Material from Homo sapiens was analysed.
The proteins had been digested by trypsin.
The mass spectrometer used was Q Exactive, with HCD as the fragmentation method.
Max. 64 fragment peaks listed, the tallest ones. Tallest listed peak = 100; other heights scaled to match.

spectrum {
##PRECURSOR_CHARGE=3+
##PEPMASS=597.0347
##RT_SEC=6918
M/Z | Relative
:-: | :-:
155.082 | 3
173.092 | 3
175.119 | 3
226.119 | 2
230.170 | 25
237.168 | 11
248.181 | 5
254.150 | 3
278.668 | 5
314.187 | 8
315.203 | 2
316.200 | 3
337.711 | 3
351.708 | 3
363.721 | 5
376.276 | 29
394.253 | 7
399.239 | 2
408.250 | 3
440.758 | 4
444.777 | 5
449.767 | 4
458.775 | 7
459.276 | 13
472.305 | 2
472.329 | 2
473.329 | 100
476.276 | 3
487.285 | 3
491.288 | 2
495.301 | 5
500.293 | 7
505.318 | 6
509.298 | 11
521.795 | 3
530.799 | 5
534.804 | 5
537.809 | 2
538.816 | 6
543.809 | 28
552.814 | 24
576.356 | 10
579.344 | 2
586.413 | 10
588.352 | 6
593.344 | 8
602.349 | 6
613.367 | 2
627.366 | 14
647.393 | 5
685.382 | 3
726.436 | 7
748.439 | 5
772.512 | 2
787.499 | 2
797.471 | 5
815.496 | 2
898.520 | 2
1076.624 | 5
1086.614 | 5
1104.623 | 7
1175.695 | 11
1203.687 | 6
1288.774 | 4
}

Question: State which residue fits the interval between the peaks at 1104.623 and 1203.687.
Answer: Gap of 99.064 observed, consistent with residue mass 99.068 for valine (V).

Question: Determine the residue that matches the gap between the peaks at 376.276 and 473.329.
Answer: A residue mass of 97.053, that of proline (P), matches the observed gap of 97.053.

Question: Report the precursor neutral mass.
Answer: 1788.082 Da [(m/z − 1.00728) × 3].

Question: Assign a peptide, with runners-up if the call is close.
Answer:
1) (tmt)-RQTSLTTSVIPK(tmt), 99%

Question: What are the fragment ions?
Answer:
| m/z | ion |
|---|---|
| 230.170 | tag ion |
| 237.168 | y2++ |
| 351.708 | b4++ |
| 376.276 | y1 |
| 408.250 | b5++ |
| 449.767 | b6-H2O++ |
| 458.775 | b6++ |
| 473.329 | y2 |
| 500.293 | b7-H2O++ |
| 509.298 | b7++ |
| 543.809 | b8-H2O++ |
| 552.814 | b8++ |
| 586.413 | y3 |
| 593.344 | b9-H2O++ |
| 602.349 | b9++ |
| 685.382 | b4-NH3 |
| 772.512 | y5 |
| 787.499 | a5 |
| 815.496 | b5 |
| 1076.624 | a8 |
| 1086.614 | b8-H2O |
| 1104.623 | b8 |
| 1175.695 | a9 |
| 1203.687 | b9 |

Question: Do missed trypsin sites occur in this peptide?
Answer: The enzyme failed to cut after R1, giving a count of 1.

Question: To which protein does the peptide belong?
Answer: Protein sel-1 homolog 3 (SEL1L3, Q68CR1), residues 62 to 73.

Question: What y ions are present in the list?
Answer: y1, y2, y3 and y5.

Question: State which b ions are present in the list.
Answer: b4, b5, b6, b7, b8 and b9.